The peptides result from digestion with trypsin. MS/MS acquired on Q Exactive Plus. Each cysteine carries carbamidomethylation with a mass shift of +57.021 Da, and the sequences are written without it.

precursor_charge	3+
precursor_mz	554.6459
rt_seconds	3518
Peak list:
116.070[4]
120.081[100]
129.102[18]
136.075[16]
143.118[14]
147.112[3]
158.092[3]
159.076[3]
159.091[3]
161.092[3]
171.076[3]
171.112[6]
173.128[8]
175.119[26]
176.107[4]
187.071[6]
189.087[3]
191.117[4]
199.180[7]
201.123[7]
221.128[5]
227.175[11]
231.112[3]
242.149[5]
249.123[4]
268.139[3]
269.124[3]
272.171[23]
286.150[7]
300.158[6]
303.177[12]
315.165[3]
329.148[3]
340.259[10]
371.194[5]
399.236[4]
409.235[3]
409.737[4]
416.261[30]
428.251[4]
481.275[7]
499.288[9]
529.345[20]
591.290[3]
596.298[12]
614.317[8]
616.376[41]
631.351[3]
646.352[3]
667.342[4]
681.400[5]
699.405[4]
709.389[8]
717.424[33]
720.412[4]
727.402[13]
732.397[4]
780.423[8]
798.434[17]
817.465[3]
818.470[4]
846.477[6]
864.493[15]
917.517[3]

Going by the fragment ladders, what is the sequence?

Precursor: m/z 554.6459; charge: 3+; neutral mass: 1660.916 Da.

The y series goes from the C-terminus, and its starting value is water plus a proton (19.018):
y1 175.119: +156.101 = R
y2 303.177: +128.058 = Q
y3 416.261: +113.084 = L/I
y4 529.345: +113.084 = L/I
y5 616.376: +87.031 = S
y6 717.424: +101.048 = T
y7 864.493: +147.069 = F
Difference between MH+ and the last y ion: 797.43 = a stretch of undetermined residues

Here is the b series, read from the N-terminus and starting from a proton (1.007):
b(n) 187.071: +186.064 = a gap that could be W, or A + D, or E + G
b(n) 300.158: +113.087 = L/I
b(n) 428.251: +128.093 = K
b(n) 499.288: +71.037 = A
b(n) 614.317: +115.029 = D
b(n) 727.402: +113.085 = L/I
b(n) 798.434: +71.032 = A

Reading, N- to C-terminus: [gap 186.064]LKADLAFTSLLQR (unresolved stretches are given as masses). Mass does not tell L from I, so L stands for either.

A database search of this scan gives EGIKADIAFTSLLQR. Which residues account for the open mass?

186.064 = EG (calculated 186.064)
Total: 1660.915 Da calculated, 1660.916 Da from the precursor.

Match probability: 0.99
Fragment assignments: immonium F 120.081, internal-GI-CO 143.118, y(1)-NH3 158.092, a(2) 159.076, internal-TS-CO 161.092, internal-TS-H2O 171.076, internal-GI 171.112, internal-SL-CO 173.128, y(1) 175.119, b(2) 187.071, internal-TS 189.087, internal-LL-CO 199.180, internal-SL 201.123, internal-FT-CO 221.128, internal-LL 227.175, internal-FT-H2O 231.112, internal-LQ 242.149, internal-FT 249.123, y(2)-NH3 286.150, b(3) 300.158, y(2) 303.177, internal-KAD 315.165, internal-ADIA 371.194, y(3)-NH3 399.236, y(3) 416.261, b(4) 428.251, b(5)-H2O 481.275, b(5) 499.288, y(4) 529.345, b(6)-H2O 596.298, b(6) 614.317, y(5) 616.376, a(7) 699.405, b(7)-H2O 709.389, y(6) 717.424, b(7) 727.402, b(8)-H2O 780.423, b(8) 798.434, y(7)-H2O 846.477, y(7) 864.493, y(8)-H2O 917.517